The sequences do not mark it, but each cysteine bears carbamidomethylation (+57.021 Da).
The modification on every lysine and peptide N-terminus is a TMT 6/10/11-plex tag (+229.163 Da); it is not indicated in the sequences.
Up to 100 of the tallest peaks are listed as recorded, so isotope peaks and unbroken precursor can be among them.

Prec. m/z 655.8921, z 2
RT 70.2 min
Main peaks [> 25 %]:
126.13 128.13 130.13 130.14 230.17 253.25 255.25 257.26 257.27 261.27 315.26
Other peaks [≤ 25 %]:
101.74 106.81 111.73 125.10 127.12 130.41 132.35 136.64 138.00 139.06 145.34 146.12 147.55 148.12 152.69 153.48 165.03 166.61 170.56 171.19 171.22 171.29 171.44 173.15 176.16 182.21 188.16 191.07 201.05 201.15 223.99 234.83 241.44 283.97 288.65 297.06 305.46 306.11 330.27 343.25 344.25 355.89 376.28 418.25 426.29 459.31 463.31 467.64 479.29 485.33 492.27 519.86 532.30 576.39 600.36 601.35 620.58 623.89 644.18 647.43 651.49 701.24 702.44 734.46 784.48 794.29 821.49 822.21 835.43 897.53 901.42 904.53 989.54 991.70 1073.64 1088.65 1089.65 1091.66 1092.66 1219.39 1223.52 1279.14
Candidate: IM[+15.9949]SSALSK [very high]
PTMs: oxidation on M2
Mass error: +1.2 ppm
Backbone bonds with an ion: 7 of 7
Protein: KOW domain-containing protein (MGAL_10B092394B, A0A8B6C7M5)
Position in protein: 251-258
Species: Mytilus galloprovincialis
Neutral mass: 1309.770 Da
Order taken from the database: none
Annotation: reporter ion = 126.13 | reporter ion = 127.12 | reporter ion = 128.13 | reporter ion = 130.13 | reporter ion = 130.14 | tag ion = 230.17 | a1 = 315.26 | b1 = 343.25 | b1 M+1 = 344.25 | y1 = 376.28 | b2-CH4SO = 426.29 | y2 = 463.31 | y3 = 576.39 | b4-CH4SO = 600.36 | precursor-CH4SO(2+) = 623.89 | y4 = 647.43 | y5 = 734.46 | b6-CH4SO = 784.48 | y6 = 821.49 | y7-CH4SO = 904.53

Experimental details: Origin (species): Mytilus galloprovincialis. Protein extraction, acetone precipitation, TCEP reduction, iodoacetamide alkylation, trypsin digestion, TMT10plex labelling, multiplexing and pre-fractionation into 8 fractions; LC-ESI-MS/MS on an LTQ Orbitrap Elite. The sample: material: oocytes; multiplexed conditions: seawater control, DMSO 1.5 M, ethylene glycol 1.5 M, each cryoprotectant with flash freezing or monitored slow freezing; fraction: 8. The protease here was trypsin. The instrument was LTQ Orbitrap Elite.